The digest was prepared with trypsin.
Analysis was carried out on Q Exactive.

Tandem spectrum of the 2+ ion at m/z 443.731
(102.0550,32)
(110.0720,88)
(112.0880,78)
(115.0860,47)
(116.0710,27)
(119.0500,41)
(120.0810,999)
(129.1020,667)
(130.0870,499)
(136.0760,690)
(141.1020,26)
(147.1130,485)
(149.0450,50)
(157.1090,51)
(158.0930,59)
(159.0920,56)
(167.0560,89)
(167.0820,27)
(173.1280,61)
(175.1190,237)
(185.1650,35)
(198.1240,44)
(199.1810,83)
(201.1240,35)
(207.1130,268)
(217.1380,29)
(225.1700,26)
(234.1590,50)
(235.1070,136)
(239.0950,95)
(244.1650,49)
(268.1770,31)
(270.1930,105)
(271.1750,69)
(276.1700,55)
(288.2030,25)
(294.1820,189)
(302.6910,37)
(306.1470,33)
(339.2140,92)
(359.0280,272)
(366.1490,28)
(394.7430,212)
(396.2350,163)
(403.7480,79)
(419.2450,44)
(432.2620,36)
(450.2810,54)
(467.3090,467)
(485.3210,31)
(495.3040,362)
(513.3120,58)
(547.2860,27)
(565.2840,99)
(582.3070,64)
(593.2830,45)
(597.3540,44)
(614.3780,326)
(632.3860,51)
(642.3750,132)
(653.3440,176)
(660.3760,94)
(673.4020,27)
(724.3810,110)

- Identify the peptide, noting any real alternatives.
  - RLS(+79.97)GVFK (confidence 0.99)

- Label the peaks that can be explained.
  immonium F 120.0810
y1-H2O 129.1020
y1-NH3 130.0870
y1 147.1130
b5-H3PO4 495.3040
parent-H3PO4++ 394.7430
y2 294.1820
b4-H3PO4 396.2350
b6-H3PO4 642.3750
b2 270.1930
a5 565.2840
b4-NH3++ 239.0950
b3-H3PO4 339.2140
immonium R-NH3 112.0880
y2-H2O 276.1700
y6-H3PO4 632.3860
b5 593.2830
y4-H2O 432.2620

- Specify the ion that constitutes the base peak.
  Ion: immonium F. m/z: 120.0810. Corresponds to the immonium ion of phenylalanine.